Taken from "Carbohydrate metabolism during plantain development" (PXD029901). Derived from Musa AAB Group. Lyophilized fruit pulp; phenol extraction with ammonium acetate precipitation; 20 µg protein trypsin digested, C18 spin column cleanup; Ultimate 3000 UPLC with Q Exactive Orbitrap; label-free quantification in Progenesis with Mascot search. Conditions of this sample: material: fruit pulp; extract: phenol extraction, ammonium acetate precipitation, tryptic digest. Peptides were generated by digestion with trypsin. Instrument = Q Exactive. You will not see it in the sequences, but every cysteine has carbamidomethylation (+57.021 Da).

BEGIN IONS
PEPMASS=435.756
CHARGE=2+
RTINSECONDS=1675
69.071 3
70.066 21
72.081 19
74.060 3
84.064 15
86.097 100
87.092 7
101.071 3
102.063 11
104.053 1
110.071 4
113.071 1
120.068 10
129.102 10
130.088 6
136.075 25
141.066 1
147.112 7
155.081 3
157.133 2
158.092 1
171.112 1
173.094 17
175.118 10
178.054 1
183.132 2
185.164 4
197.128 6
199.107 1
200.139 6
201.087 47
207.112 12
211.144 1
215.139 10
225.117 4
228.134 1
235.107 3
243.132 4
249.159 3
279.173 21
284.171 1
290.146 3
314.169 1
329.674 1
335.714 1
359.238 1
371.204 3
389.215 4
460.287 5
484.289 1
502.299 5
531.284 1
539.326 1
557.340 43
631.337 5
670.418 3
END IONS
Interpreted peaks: 70.066 = imm(P), 74.060 = imm(T), 86.097 = imm(L/I), 158.092 = y1-NH3, 171.112 = int(PT-CO), 173.094 = a2, 175.118 = y1, 197.128 = int(TL-H2O), 199.107 = int(PT), 201.087 = b2, 211.144 = int(IP), 215.139 = int(TL), 243.132 = int(EI), 279.173 = y5^2, 314.169 = b3, 335.714 = y6^2, 359.238 = y3, 460.287 = y4, 539.326 = y5-H2O, 557.340 = y5, 670.418 = y6
Candidates, best first:
#1 AEIPTLAR, almost certain
Chemical formula: C38H67N11O12
Matched intensity: 62%
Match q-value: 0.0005
Protein match: (wild Malaysian banana) hypothetical protein (GSMUA_257380.1, A0A804J134)
Position in protein: 161-168
Order not fixed by the main ion series: A1-E2, L6-A7